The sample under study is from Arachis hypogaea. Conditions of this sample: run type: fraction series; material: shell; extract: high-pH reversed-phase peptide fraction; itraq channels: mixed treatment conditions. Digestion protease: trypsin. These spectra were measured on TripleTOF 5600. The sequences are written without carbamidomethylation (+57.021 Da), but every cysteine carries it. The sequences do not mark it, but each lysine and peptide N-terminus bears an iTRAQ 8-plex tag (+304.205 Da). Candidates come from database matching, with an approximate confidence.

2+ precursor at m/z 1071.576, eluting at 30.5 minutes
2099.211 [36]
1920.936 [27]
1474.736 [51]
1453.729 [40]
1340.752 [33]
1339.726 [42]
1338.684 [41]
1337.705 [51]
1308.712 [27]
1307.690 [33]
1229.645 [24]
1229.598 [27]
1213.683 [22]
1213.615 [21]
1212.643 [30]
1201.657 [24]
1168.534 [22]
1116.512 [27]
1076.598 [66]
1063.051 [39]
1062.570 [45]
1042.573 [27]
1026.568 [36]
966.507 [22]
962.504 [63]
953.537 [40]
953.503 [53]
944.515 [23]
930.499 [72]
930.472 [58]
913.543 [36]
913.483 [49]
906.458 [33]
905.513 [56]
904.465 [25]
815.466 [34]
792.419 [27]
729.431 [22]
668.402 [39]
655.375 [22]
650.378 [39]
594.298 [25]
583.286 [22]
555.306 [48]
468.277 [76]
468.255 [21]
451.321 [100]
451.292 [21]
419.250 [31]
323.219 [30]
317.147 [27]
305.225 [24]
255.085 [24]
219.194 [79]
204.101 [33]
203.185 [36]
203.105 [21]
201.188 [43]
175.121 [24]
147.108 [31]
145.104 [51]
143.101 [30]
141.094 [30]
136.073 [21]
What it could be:
- YSIFDGEIGQNYK, 99%
Modifications: only the fixed ones
Elemental formula: C84[13C]14H148N22[15N]2O29
Calculated monoisotopic mass: 2141.1254 Da
Share of listed intensity explained: 26%
Bonds covered: 7 of 12
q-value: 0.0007
Protein's organism: Arachis hypogaea
Measured neutral mass: 2141.137 Da
Ion assignments: [(451.321, "y1"), (468.277, "b1"), (930.499, "b5"), (1474.736, "y10"), (555.306, "b2"), (1062.570, "prec-18^2"), (1063.051, "prec-17^2"), (668.402, "b3"), (650.378, "b3-18"), (815.466, "b4"), (1212.643, "y8"), (1229.645, "b8"), (136.073, "Imm-Y")]